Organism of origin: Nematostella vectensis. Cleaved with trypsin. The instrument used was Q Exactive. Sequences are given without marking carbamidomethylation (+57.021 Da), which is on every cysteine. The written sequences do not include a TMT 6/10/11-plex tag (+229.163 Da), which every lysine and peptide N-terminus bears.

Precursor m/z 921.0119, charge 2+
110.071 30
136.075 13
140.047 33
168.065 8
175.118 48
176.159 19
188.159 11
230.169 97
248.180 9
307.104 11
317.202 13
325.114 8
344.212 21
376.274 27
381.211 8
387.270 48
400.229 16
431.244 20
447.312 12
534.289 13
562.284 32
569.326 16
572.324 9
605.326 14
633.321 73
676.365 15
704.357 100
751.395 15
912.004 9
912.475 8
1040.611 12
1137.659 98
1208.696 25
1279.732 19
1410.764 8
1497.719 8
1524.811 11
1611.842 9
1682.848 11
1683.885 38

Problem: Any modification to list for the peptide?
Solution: None.

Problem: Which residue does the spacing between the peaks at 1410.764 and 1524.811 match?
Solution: A residue mass of 114.043, that of asparagine (N), matches the observed gap of 114.047.

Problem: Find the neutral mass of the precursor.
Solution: The value is 1840.009 Da, the product of (m/z − 1.00728) and 2.

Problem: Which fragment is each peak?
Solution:
y1 175.118
y3 387.270
y10 1040.611
y11 1137.659
y12 1208.696
y13 1279.732
y14 1410.764
y15 1524.811
b1 317.202
b2 431.244
b3 562.284
b4 633.321
b5 704.357
a3 534.289
a4 605.326
a5 676.365
prec-H2O 2+ 912.004
PPVS internal 381.211
cleaved tag 230.169

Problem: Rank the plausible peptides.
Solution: SNMAAPPVSVGVDLVR
Match confidence: high, 99%
Close rivals: n/a